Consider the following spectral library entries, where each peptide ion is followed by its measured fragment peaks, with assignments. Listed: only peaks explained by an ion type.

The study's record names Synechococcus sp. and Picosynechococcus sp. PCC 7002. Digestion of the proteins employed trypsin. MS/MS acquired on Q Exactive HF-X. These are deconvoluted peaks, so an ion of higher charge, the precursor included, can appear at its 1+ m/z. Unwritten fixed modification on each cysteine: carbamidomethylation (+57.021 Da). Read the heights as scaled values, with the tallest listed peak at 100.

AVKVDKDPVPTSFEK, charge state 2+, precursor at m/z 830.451
258.145 6 y2-H2O
276.154 7 y2
299.206 12 b3
343.195 11 KVD internal
380.265 13 b4-H2O
398.274 37 b4
423.226 10 y3
510.254 11 y4
513.302 24 b5
562.250 8 PTSFE internal
641.399 8 b6
690.345 7 y6-H2O
708.353 100 y6
738.415 20 b7-H2O
756.420 22 b7
886.465 7 y8-H2O
904.474 99 y8
952.542 25 b9
1019.504 22 y9
1147.584 19 y10
1262.627 48 y11
1361.700 29 y12
Estimated probability: 0.99

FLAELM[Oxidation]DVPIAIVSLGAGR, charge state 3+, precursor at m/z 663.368
201.086 4 AE internal
211.144 13 PI internal
213.160 6 IV internal
215.114 4 y2-NH3
232.140 5 y2
233.165 39 a2
261.127 5 LM[Oxidation] internal
261.159 15 b2
263.069 6 M[Oxidation]D internal
282.180 20 PIA internal
303.176 8 y3
360.198 67 y4
362.136 4 M[Oxidation]DV internal
376.151 5 LM[Oxidation]D internal
461.236 5 b4
473.283 26 y5
560.315 100 y6
659.382 61 y7
721.361 4 b6
772.464 28 y8
836.379 14 b7
843.500 45 y9
935.452 45 b8
1032.502 14 b9
1053.645 22 y11
1216.613 22 b11
Estimated probability: 0.99

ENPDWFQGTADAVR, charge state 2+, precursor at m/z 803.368
213.086 50 PD internal
226.082 15 b2-H2O
244.093 25 b2
345.224 32 y3
399.167 27 PDW internal
438.162 18 b4-H2O
456.174 9 b4
632.334 9 y6
689.354 65 y7
800.383 20 y8-NH3
817.414 71 y8
964.485 100 y9
1150.560 31 y10
1265.595 14 y11
1362.635 28 y12
Estimated probability: 0.99